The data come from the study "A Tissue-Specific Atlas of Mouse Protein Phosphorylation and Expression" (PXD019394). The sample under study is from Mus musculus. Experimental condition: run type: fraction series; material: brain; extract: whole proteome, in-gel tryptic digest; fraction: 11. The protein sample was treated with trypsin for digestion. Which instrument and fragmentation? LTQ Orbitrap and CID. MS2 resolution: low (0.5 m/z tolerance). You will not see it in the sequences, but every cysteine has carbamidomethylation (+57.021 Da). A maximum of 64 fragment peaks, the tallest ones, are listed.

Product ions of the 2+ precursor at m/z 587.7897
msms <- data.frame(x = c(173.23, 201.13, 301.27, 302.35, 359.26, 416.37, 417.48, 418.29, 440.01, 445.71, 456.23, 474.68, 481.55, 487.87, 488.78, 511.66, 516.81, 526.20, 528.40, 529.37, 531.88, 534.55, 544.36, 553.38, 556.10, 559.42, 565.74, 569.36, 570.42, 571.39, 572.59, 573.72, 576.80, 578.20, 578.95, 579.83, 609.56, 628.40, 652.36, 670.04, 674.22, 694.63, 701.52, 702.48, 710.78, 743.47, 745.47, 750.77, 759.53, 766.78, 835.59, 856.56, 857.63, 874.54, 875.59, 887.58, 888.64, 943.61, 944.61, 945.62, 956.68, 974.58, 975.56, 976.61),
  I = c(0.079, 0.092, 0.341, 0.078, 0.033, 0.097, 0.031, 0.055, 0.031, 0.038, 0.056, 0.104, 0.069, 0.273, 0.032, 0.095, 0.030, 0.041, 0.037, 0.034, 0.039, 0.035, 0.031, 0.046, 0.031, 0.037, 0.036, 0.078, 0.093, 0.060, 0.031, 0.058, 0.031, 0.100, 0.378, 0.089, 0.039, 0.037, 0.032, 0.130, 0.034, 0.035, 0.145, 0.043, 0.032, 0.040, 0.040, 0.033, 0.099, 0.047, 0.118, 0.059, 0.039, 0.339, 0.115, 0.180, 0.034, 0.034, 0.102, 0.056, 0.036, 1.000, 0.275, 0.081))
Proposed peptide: SISWDGLDPGK
Conf.: 0.99
Share of listed intensity explained: 61%
Measured neutral mass: 1173.565 Da
Order not fixed by the main ion series: S1-I2, D5-L7, P9-K11
Fragment matches: 974.58 = y9, 578.95 = p-H2O^2, 301.27 = y3, 874.54 = b8, 975.56 = y9 isotope, 487.87 = y9^2, 887.58 = y8, 701.52 = y7, 875.59 = b8 isotope, 759.53 = b7, 416.37 = y4, 201.13 = b2, 173.23 = a2, 856.56 = b8-H2O, 702.48 = y7 isotope, 857.63 = b8-H2O isotope, 628.40 = b6-H2O, 956.68 = y9-H2O, 888.64 = y8 isotope, 943.61 = a9, 417.48 = y4 isotope